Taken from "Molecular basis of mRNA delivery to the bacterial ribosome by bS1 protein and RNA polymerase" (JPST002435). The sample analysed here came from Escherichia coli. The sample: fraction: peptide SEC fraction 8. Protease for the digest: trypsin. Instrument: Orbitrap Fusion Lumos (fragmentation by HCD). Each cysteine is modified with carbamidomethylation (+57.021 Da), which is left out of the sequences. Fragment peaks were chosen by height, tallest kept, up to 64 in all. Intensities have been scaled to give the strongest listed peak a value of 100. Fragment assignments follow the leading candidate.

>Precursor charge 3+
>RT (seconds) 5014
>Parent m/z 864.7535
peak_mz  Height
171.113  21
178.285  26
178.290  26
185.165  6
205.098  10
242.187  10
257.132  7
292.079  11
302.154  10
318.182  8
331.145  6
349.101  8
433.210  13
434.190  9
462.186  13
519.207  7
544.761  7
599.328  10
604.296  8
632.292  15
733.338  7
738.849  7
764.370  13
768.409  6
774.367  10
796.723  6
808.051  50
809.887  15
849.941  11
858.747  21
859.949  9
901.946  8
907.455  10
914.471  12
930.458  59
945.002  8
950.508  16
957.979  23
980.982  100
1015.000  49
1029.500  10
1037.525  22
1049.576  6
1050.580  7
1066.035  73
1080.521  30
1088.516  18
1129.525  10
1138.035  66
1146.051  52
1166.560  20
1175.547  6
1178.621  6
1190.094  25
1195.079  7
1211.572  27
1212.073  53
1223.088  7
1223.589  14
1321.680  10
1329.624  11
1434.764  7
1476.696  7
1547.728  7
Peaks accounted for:
980.982: y18++
1066.035: y20++
930.458: y17++
1212.073: y22++ 13C
1146.051: y21++
808.051: y22+++
1211.572: y22++
1037.525: y19++
171.113: b2
858.747: p-H2O+++
1166.560: y10
809.887: y14++
632.292: b6
462.186: b4
764.370: y21+++
914.471: y8
292.079: internal-MC
1329.624: y11
302.154: b3
599.328: y5
1029.500: y9
774.367: y13++
434.190: a4
901.946: y16++
349.101: internal-MCG
604.296: a6
1476.696: y12
1547.728: y13
738.849: y12++
519.207: b5
733.338: b7
331.145: internal-CGI
Candidates:
1. AVMCGITGALAAFYHDSLDVNNPR (prob. 99%)
Mods: only the fixed ones | Calculated mass: 2591.2261 Da | Share of listed intensity explained: 60% | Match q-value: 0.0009 | Source protein: Citrate synthase (gltA, P0ABH7) | Position in protein: 133-156 | Species: Escherichia coli | Cleavage: one end was not made by the enzyme | Stretches of unproven order: A1-V2, A9-L10, S17-D19, V20-R24